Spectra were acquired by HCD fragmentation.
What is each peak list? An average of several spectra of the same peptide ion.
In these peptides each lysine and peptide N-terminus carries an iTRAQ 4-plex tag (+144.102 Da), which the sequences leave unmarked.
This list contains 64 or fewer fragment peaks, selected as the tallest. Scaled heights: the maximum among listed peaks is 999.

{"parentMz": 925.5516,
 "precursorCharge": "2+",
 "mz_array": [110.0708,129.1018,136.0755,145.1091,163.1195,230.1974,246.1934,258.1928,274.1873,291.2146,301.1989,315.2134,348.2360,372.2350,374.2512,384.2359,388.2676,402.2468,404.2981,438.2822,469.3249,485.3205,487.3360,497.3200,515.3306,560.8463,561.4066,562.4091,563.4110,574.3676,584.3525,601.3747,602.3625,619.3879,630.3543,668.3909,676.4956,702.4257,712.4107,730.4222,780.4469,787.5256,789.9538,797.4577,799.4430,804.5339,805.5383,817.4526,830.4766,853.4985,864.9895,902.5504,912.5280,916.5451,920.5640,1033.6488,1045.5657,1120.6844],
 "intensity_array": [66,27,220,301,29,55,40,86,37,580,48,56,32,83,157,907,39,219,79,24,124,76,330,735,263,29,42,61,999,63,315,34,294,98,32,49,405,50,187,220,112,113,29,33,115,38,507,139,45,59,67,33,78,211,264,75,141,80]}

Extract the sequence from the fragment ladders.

The precursor is at m/z 925.5516, its charge is 2+, and its neutral mass is 1849.089 Da.

y-ion ladder, read starting at the C-terminus, from H2O plus a proton (19.018):
y1 291.2146: +272.1968 = K(+144.10)
y2 563.4110: +272.1964 = K(+144.10)
y3 676.4956: +113.0846 = L/I
y4 805.5383: +129.0427 = E
y5 920.5640: +115.0257 = D
y6 1033.6488: +113.0848 = L/I
y7 1120.6844: +87.0356 = S
Subtracting the last y ion from MH+: 729.41 = residues left unassigned

Starting from a proton (1.007), the b series reads from the N-terminus:
b1 258.1928: +257.1855 = L/I with the terminal +144.10
b2 315.2134: +57.0206 = G
b3 402.2468: +87.0334 = S
b4 515.3306: +113.0838 = L/I
b5 602.3625: +87.0319 = S
b6 730.4222: +128.0597 = Q
b7 817.4526: +87.0304 = S
b9 1045.5657: +228.1131 = a gap that could be D + L/I, or E + V, or M + P

LGSISQSIDEIKK, calculated mass 1849.089 Da, is the peptide that was matched. These steps cannot tell L from I.

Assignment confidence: near certain, 99%
Fragment ions: 145.1091 is cleaved tag | 230.1974 is a1 | 258.1928 is b1 | 274.1873 is y1-NH3 | 291.2146 is y1 | 315.2134 is b2 | 374.2512 is a3 | 384.2359 is b3-H2O | 402.2468 is b3 | 487.3360 is a4 | 497.3200 is b4-H2O | 515.3306 is b4 | 560.8463 is y7++ | 563.4110 is y2 | 574.3676 is a5 | 584.3525 is b5-H2O | 602.3625 is b5 | 630.3543 is internal DEIK | 668.3909 is y9++ | 676.4956 is y3 | 702.4257 is a6 | 712.4107 is b6-H2O | 730.4222 is b6 | 780.4469 is b12++ | 787.5256 is y4-H2O | 799.4430 is b7-H2O | 805.5383 is y4 | 817.4526 is b7 | 902.5504 is y5-H2O | 912.5280 is b8-H2O | 916.5451 is precursor-H2O++ | 920.5640 is y5 | 1033.6488 is y6 | 1045.5657 is b9 | 1120.6844 is y7